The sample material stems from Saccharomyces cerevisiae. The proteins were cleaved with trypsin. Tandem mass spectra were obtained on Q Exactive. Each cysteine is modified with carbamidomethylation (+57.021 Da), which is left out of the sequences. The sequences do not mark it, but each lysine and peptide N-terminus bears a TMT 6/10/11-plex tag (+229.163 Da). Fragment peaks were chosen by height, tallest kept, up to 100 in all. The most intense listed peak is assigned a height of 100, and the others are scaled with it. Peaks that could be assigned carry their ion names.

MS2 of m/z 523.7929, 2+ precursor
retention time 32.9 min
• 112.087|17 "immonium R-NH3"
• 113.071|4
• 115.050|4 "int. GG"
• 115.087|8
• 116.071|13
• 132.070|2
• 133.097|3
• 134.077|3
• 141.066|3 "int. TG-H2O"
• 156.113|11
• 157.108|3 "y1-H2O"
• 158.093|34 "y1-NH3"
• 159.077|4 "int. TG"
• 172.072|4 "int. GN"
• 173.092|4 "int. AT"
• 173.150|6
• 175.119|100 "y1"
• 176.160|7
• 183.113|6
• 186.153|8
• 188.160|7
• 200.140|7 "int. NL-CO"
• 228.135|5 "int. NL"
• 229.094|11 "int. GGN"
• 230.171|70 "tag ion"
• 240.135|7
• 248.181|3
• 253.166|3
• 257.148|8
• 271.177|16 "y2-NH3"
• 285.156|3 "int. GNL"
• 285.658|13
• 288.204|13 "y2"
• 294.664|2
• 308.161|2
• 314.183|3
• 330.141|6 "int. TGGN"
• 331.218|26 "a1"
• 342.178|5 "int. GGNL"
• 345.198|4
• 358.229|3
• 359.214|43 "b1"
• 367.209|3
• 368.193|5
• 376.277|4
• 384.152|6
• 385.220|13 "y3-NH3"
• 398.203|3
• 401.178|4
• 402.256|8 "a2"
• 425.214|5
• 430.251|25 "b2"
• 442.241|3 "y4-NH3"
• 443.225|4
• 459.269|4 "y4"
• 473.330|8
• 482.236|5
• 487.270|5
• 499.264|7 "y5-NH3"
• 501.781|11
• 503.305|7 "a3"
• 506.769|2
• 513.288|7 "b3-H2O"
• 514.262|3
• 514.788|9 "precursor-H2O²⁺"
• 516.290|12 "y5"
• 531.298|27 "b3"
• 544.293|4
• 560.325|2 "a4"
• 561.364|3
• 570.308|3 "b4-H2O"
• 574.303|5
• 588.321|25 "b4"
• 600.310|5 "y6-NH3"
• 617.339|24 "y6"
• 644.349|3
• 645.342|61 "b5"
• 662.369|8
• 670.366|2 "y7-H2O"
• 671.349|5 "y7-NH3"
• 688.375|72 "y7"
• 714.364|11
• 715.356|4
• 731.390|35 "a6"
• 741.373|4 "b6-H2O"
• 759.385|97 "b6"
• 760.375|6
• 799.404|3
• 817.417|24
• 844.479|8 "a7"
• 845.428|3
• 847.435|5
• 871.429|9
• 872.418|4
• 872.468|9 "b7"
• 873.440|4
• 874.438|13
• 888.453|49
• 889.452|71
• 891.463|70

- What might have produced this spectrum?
  - EATGGNLR | 99%

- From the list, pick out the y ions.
  y1, y2, y4, y5, y6 and y7.

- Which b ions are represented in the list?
  b1, b2, b3, b4, b5, b6 and b7.

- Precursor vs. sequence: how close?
  The deviation from the calculated m/z of 523.7932 is -0.6 ppm.